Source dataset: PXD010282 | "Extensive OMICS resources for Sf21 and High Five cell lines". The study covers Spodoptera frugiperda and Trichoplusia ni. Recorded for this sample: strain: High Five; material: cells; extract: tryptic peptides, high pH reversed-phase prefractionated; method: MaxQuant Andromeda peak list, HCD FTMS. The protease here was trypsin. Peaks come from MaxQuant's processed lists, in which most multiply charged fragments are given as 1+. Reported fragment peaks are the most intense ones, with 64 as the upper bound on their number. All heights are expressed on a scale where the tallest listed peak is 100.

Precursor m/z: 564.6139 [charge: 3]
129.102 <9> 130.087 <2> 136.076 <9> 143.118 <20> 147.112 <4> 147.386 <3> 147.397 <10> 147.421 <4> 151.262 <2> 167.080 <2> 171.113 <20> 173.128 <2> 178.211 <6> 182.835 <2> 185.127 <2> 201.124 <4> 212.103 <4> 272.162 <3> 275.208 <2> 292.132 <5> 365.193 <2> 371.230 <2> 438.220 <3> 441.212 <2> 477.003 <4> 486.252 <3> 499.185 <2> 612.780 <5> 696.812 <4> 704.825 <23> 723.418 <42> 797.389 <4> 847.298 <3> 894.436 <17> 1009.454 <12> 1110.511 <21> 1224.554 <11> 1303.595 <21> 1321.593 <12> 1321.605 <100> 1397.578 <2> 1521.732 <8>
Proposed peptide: VALSPNTDGSC[Carbamidomethyl]DTVKK 0.99
Mods: carbamidomethylation on C11 | Molecular formula: C69H118N20O27S | Precursor error: +0.2 ppm | Bonds covered: 9 of 15 | Source protein: Nucleoprotein TPR (LOC113495827, A0A7E5VQQ7) | Location: 933-948 | Organism: Trichoplusia ni
Fragment matches:
ion	m/z
y1-H2O	129.102
y1-NH3	130.087
a2	143.118
y1	147.112
b2	171.113
internal-LS-CO	173.128
internal-AL	185.127
internal-LS	201.124
internal-PN	212.103
internal-ALS	272.162
y2	275.208
b4	371.230
y11²⁺	612.780
y13²⁺	704.825
y8	894.436
y9	1009.454
y10	1110.511
y11	1224.554
y12-H2O	1303.595
y12	1321.605
y14	1521.732